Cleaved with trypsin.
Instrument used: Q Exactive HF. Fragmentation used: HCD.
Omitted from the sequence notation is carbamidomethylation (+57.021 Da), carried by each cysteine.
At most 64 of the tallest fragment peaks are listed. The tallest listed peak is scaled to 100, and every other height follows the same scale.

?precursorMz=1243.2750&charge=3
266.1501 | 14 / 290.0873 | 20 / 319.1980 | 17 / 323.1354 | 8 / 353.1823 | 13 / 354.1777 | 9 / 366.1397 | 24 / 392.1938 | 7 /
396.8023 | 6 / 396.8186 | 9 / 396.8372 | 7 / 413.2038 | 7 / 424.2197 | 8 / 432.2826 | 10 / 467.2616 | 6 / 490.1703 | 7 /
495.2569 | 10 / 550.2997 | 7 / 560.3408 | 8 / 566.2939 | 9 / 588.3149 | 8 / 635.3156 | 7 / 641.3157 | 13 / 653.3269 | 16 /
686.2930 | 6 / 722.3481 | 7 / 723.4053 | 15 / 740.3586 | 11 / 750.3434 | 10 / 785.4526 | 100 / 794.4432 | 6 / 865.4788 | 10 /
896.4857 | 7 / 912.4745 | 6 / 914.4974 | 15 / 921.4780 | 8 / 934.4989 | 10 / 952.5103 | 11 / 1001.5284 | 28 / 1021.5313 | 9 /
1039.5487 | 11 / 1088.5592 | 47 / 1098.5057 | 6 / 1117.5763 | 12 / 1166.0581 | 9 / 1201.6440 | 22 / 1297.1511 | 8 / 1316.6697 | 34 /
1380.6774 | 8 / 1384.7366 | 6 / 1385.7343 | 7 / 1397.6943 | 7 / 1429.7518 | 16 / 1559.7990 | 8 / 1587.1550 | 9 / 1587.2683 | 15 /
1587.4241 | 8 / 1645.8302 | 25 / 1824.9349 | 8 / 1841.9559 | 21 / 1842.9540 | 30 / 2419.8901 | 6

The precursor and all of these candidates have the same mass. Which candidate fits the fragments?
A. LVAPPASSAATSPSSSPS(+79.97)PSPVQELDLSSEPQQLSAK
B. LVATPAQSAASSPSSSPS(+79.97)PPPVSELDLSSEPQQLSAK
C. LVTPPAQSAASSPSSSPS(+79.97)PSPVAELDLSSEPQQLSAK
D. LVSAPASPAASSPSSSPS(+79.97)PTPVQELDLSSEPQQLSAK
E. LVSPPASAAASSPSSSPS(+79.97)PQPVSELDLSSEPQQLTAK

E, which is LVSPPASAAASSPSSSPS(+79.97)PQPVSELDLSSEPQQLTAK. Count the b and y ions that match: 3 for A, 0 for B, 2 for C, 7 for D and 20 for E.

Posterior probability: 95%
What each peak is: 266.15 is int PPA; 319.20 is y3; 353.18 is int SPPA; 354.18 is int PQQ; 413.20 is int PVSE; 424.22 is int PPASA; 432.28 is y4; 467.26 is int PQQL; 490.17 is int PS(+79.97)PQ; 495.26 is int PPASAA; 560.34 is y5; 641.32 is int PVSELD; 686.29 is int PS(+79.97)PQPV; 723.41 is b8; 785.45 is y7; 794.44 is b9; 865.48 is b10; 896.49 is y8-H2O; 912.47 is y17-H2O++; 914.50 is y8; 921.48 is y17++; 934.50 is b11-H2O; 952.51 is b11; 1001.53 is y9; 1021.53 is b12-H2O; 1039.55 is b12; 1088.56 is y10; 1166.06 is y21++; 1201.64 is y11; 1316.67 is y12; 1397.69 is b16; 1429.75 is y13; 1645.83 is y15; 1824.93 is y17-NH3; 1841.96 is y17; 1842.95 is y17 M+1